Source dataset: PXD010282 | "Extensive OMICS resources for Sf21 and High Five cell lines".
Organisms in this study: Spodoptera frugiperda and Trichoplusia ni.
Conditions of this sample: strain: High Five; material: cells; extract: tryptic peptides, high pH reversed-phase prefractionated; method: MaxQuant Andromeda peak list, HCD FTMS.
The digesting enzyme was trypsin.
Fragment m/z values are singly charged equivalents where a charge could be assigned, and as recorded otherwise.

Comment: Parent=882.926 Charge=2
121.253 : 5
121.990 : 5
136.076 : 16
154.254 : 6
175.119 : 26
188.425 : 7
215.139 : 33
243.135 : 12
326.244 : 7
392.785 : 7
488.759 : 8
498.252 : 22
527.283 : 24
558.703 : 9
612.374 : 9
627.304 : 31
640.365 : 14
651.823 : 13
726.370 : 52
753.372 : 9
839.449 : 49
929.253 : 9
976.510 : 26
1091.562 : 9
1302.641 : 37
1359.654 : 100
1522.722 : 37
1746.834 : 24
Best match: ELYGPDNHLVEWHR
Chance of being right: 99%
PTMs: none; Theoretical neutral mass: 1763.8380 Da; Explained intensity: 76%; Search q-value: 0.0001; Neutral mass: 1763.837 Da; Residues whose order the peaks leave open: E1-L2, P5-N7, W12-H13
What each peak is:
mz,ion
175.119,y1
498.252,y3
627.304,y4
726.370,y5
839.449,y6
976.510,y7
488.759,y7++
1302.641,y10
651.823,y10++
1359.654,y11
1522.722,y12
243.135,b2
215.139,a2
136.076,immonium Y